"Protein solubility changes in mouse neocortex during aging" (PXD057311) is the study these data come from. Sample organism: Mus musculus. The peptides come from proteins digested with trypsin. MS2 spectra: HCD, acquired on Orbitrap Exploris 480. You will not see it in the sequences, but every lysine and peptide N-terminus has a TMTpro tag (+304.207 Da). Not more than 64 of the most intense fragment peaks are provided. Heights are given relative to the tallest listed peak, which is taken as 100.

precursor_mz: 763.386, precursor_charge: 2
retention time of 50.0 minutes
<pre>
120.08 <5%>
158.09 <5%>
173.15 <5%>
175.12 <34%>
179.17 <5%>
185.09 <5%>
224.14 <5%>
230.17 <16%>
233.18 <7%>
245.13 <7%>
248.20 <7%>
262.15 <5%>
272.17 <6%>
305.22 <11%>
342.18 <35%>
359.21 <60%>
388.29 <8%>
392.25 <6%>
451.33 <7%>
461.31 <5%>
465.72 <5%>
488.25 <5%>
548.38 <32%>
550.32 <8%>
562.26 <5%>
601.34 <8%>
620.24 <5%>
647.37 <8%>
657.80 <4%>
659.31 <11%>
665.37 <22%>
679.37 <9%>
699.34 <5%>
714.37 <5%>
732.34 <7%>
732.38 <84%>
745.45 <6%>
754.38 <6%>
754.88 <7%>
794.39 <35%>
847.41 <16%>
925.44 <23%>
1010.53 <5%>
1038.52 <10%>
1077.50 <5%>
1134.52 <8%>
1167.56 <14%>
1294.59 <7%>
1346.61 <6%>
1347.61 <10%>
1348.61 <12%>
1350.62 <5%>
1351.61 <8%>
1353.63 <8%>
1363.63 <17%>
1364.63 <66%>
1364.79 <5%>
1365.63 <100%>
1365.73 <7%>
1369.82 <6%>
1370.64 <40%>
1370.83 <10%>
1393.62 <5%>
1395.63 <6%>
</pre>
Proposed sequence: SGTEDMLEPSR, 99%
Explained intensity: 45% | Bond coverage: 10 of 10 | Source protein: RIKEN cDNA 2900026A02 gene (2900026A02Rik, A0A1B0GR85) | Protein's organism: Mus musculus | Neutral mass: 1524.757 Da | Order taken from the database: none
Peak labels: 175.12 = y1; 262.15 = y2; 359.21 = y3; 488.25 = y4; 601.34 = y5; 732.38 = y6; 847.41 = y7; 1077.50 = y9; 1134.52 = y10; 392.25 = b1; 550.32 = b3; 679.37 = b4; 794.39 = b5; 925.44 = b6; 1038.52 = b7; 1167.56 = b8; 158.09 = y1-17; 245.13 = y2-17; 342.18 = y3-17; 714.37 = y6-18; 1010.53 = a7; 754.38 = parent-18^2; 185.09 = int. PS; 305.22 = whole tag; 754.88 = parent-18^2 M+1